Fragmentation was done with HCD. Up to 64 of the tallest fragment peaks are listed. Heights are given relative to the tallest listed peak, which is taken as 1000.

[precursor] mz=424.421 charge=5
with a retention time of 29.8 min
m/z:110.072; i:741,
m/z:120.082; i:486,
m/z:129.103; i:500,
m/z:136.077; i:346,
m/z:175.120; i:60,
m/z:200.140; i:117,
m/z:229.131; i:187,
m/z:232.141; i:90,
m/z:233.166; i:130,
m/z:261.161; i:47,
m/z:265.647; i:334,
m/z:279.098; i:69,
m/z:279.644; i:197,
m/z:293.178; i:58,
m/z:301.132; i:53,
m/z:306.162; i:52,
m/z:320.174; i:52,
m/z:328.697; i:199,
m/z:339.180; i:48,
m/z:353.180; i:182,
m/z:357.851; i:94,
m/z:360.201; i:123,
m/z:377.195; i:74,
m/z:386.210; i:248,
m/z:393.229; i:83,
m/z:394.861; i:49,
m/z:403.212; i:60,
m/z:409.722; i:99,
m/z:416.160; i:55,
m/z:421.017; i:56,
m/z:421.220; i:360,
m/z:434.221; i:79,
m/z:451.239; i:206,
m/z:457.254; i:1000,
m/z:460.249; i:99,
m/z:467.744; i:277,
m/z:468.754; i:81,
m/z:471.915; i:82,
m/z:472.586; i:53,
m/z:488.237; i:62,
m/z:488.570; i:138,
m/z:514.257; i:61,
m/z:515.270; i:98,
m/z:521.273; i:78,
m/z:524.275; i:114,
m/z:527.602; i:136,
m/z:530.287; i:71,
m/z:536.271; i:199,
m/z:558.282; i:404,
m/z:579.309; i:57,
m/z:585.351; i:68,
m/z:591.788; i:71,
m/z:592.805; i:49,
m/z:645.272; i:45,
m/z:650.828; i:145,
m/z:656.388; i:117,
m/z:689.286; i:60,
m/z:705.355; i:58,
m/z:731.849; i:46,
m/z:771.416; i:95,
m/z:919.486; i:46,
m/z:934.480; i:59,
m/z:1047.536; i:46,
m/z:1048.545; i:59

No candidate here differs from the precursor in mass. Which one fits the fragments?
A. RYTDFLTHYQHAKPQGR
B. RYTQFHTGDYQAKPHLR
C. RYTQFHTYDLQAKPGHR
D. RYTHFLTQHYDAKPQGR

D.

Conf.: very high, 99%
Assigned peaks:
175.120: y1 +R
232.141: y2 +G
360.201: y3 +Q
457.254: y4 +P
229.131: y4++
585.351: y5 +K
293.178: y5++
656.388: y6 +A
328.697: y6++
771.416: y7 +D
386.210: y7++
934.480: y8 +Y
467.744: y8++
536.271: y9++ +H
357.851: y9+++
650.828: y11++ +TQ
434.221: y11+++
471.915: y12+++ +L
320.174: b2 +RY
421.220: b3 +T
558.282: b4 +H
279.644: b4++
705.355: b5 +F
353.180: b5++
409.722: b6++ +L
919.486: b7 +T
460.249: b7++
1047.536: b8 +Q
524.275: b8++
592.805: b9++ +H
731.849: b11++ +YD
488.237: b11+++
591.788: y10-NH3++
403.212: b3-H2O
451.239: b7-H2O++
515.270: b8-H2O++
393.229: a3
530.287: a4
421.017: prec-NH3^5
200.140: int. AK
233.166: int. FL-CO
261.161: int. FL
279.098: int. YD
301.132: int. HY
416.160: int. HYD
110.072: immonium H
120.082: immonium F
136.077: immonium Y
1048.545: b8 iso1